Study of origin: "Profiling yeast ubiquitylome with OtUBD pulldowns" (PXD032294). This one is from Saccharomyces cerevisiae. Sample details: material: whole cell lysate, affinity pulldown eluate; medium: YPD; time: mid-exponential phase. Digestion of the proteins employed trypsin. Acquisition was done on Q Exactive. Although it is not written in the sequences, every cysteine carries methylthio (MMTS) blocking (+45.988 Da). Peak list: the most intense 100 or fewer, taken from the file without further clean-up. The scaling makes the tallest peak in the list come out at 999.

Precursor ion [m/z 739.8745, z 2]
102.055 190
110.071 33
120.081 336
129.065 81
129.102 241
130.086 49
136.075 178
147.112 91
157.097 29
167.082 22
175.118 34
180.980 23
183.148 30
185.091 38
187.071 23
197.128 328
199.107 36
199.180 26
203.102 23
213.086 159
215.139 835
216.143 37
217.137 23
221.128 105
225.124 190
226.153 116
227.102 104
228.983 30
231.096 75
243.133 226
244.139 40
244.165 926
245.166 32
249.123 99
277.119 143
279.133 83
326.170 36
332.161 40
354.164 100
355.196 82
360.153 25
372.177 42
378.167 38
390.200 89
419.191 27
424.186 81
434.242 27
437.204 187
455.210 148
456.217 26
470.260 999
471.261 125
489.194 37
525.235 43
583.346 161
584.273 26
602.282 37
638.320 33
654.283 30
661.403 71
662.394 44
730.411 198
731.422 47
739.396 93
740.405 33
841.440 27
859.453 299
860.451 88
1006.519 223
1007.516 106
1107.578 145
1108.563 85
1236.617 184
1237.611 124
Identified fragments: 147.112: y1, 244.165: y2, 470.260: y4, 583.346: y5, 730.411: y6, 859.453: y7, 1006.519: y8, 1107.578: y9, 1236.617: y10, 243.133: b2, 372.177: b3, 129.102: y1-H2O, 130.086: y1-NH3, 226.153: y2-H2O, 355.196: y3-H2O, 841.440: y7-H2O, 225.124: b2-H2O, 354.164: b3-H2O, 455.210: b4-H2O, 602.282: b5-H2O, 102.055: a1, 215.139: a2, 199.107: PE-CO internal, 203.102: ET-CO internal, 213.086: ET-H2O internal, 221.128: TF-CO internal, 227.102: PE internal, 231.096: ET internal, 249.123: TF internal, 277.119: FE internal, 360.153: ETF-H2O internal, 378.167: ETF internal, 390.200: EFI internal, 424.186: FEF internal, 525.235: TFEF internal, 120.081: imm F, 216.143: a2 13C, 244.139: b2 13C, 245.166: y2 13C, 456.217: b4-H2O 13C, 471.261: y4 13C, 860.451: y7 13C, 1007.516: y8 13C, 1237.611: y10 13C
Possible sequences:
#1 EIETFEFIPEPK (0.99)
Calculated mass: 1477.7341 Da
Precursor error: +0.3 ppm
Intensity explained: 81%
Backbone bonds with an ion: 9 of 11
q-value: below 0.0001
From protein: Arrestin-related trafficking adapter 10 (ART10, P18634)
Protein's organism: Saccharomyces cerevisiae
Stretches of unproven order: E1-I2, P9-E10